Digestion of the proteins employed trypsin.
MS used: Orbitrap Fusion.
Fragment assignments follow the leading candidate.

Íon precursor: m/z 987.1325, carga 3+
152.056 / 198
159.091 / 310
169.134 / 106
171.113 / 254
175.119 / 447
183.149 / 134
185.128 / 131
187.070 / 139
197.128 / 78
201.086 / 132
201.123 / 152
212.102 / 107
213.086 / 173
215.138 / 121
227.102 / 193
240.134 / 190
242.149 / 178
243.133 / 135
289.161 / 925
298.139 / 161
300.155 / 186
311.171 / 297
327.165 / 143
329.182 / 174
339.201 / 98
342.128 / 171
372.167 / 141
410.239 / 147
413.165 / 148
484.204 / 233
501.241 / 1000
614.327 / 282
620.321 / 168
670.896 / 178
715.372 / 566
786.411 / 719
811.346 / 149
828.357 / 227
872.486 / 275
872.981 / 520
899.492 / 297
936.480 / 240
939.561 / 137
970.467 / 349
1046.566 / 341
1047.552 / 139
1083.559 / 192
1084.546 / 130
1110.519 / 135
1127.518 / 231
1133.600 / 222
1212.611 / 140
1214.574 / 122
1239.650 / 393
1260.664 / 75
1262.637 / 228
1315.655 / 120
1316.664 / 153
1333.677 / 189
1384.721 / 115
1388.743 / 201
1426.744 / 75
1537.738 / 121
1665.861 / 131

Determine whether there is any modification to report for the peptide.
No modifications to list.

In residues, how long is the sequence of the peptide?
It has 28 residues.

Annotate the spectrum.
501.241 (y4); 289.161 (y2); 786.411 (y7); 715.372 (y6); 175.119 (y1); 159.091 (imm. W); 899.492 (y8); 614.327 (y5); 171.113 (AV internal); 484.204 (PDEAA internal); 1127.518 (b11); 1262.637 (y11); 828.357 (b9); 1133.600 (y10); 1333.677 (y12); 213.086 (PD internal); 342.128 (PDE internal); 1316.664 (y12-H2O iso1); 201.123 (LS internal); 413.165 (PDEA internal); 372.167 (b3); 187.070 (DA internal); 201.086 (EA internal); 185.128 (LA internal); 215.138 (TL internal); 1315.655 (y12-H2O); 197.128 (TL-H2O internal)

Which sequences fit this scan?
* NAWGGGDAVWLSPDEAAEFSLATLPDNR	98%

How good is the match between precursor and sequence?
Theoretical m/z 987.1334; mass error -0.9 ppm.